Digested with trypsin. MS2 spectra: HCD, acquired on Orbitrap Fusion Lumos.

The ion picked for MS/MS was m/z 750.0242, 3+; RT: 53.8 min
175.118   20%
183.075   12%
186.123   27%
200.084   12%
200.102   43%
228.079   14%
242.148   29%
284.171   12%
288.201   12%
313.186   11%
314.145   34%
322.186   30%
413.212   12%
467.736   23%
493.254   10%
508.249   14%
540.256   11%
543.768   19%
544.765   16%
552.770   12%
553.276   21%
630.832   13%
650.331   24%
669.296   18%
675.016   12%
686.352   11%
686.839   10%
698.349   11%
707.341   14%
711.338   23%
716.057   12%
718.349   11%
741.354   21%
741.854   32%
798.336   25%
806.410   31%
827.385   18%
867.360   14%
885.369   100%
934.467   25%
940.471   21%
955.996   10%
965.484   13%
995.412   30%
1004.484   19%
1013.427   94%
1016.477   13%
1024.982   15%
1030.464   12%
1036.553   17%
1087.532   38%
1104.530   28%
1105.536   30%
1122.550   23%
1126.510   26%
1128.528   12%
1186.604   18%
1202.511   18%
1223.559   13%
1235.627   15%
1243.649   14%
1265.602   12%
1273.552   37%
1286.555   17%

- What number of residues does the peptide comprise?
  Peptide length = 19 residues.

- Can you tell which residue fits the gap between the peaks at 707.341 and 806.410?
  The observed gap, 99.069, agrees with the residue mass of valine (V), 99.068.

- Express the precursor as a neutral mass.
  Result 2247.051 Da; calc: (m/z − 1.00728) × 3.

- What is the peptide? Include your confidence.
  AQLEGHAVQSTLQSEEW[Dioxidation]FR
Assignment confidence: 0.90
Alternatives: none

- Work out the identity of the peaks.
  [(175.118, "y1"), (322.186, "y2"), (540.256, "y3"), (669.296, "y4"), (798.336, "y5"), (885.369, "y6"), (1013.427, "y7"), (1126.510, "y8"), (1024.982, "y17^2"), (200.102, "b2"), (313.186, "b3"), (707.341, "b7"), (806.410, "b8"), (934.467, "b9"), (467.736, "b9^2"), (1122.550, "b11"), (1235.627, "b12"), (867.360, "y6-H2O"), (995.412, "y7-H2O"), (1016.477, "y17-NH3^2"), (183.075, "b2-NH3"), (1004.484, "b10-NH3"), (1104.530, "b11-H2O"), (552.770, "b11-H2O^2"), (242.148, "int. QL"), (1105.536, "b11-H2O M+1")]